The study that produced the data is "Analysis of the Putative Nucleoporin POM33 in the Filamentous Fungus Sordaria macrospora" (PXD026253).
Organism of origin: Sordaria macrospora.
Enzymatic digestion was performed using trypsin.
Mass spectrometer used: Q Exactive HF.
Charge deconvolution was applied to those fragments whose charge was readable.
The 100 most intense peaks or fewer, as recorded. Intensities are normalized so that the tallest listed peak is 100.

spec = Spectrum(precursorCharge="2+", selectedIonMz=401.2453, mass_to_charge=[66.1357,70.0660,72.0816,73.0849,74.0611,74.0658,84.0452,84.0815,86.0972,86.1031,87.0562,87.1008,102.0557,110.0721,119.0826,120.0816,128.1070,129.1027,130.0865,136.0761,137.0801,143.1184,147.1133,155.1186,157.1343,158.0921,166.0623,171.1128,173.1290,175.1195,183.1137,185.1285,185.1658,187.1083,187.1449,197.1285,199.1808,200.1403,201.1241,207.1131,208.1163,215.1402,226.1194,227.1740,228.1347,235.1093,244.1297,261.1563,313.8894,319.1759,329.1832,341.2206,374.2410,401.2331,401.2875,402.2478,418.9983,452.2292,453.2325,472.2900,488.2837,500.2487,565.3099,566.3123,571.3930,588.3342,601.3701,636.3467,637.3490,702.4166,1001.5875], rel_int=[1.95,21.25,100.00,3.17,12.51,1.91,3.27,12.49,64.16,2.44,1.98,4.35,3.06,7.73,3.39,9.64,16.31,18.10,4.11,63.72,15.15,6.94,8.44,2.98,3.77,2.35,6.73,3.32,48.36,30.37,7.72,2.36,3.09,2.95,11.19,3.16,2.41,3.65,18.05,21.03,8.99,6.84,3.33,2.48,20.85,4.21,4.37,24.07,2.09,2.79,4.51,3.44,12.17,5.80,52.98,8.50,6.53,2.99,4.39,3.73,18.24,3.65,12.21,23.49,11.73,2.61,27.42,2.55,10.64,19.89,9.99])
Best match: VTLNLNK (very strong)
Elemental formula: C35H64N10O11
Mass error: +0.6 ppm
Intensity explained: 52%
Cleavages seen: 6 of 6
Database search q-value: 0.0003
Species: Sordaria macrospora
Stretches of unproven order: none
Peak labels: 72.0816 = imm. V | 73.0849 = imm. V iso1 | 74.0611 = imm. T | 84.0815 = imm. K-NH3 | 86.0972 = imm. L/I | 87.0562 = imm. N | 87.1008 = imm. L/I iso1 | 129.1027 = y1-H2O | 130.0865 = y1-NH3 | 147.1133 = y1 | 173.1290 = a2 | 183.1137 = b2-H2O | 187.1449 = TL-CO internal | 197.1285 = TL-H2O internal | 200.1403 = LN-CO internal | 201.1241 = b2 | 215.1402 = TL internal | 228.1347 = LN internal | 244.1297 = y2-NH3 | 261.1563 = y2 | 329.1832 = TLN internal | 341.2206 = LNL internal | 374.2410 = y3 | 488.2837 = y4 | 601.3701 = y5 | 702.4166 = y6